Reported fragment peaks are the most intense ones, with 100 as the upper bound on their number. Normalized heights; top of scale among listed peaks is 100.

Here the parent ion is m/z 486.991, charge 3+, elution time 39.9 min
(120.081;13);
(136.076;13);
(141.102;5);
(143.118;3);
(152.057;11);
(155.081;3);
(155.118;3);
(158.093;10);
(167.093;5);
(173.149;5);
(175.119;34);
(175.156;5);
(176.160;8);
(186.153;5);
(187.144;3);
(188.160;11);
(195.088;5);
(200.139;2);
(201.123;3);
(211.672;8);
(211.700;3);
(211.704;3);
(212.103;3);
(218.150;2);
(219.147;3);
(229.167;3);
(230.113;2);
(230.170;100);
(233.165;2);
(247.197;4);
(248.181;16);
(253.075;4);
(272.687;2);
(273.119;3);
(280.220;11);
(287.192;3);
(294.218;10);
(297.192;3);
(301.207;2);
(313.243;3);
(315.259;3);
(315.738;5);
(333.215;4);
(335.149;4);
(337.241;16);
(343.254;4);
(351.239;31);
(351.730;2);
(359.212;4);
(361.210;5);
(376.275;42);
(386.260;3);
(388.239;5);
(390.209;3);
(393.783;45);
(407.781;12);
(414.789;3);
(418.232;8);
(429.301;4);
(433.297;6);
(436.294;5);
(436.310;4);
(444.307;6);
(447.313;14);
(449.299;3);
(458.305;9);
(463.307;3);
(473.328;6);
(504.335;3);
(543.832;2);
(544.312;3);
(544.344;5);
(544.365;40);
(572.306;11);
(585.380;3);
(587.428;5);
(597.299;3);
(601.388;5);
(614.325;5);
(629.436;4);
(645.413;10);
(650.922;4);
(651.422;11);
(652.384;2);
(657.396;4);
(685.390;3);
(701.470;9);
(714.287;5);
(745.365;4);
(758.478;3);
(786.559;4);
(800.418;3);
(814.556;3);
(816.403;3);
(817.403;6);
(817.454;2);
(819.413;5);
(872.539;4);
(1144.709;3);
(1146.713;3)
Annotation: 230.170 whole tag | 272.687 y3++ | 294.218 b1++ | 351.239 b2++ | 376.275 y1 | 407.781 b3++ | 429.301 y2-H2O | 447.313 y2 | 449.299 b4-H2O++ | 458.305 b4++ | 544.365 y3 | 587.428 b1 | 645.413 y4 | 701.470 b2 | 786.559 a3 | 814.556 b3 | 872.539 y6
Match: [TMT6plex]-K[TMT6plex]NITPAK[TMT6plex]
Match probability: 99%
Mods: a TMT 6/10/11-plex tag on the N-terminus, a TMT 6/10/11-plex tag on K1 and a TMT 6/10/11-plex tag on K7
Intensity explained: 39%
Bonds covered: 6 of 6
Protein: Nucleolin (Ncl, P09405)
Observed mass: 1457.951 Da

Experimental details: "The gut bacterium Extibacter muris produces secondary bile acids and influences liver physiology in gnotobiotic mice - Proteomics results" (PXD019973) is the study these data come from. The sample analysed here came from Mus musculus. The protein sample was treated with trypsin for digestion. Source instrument: Q Exactive HF.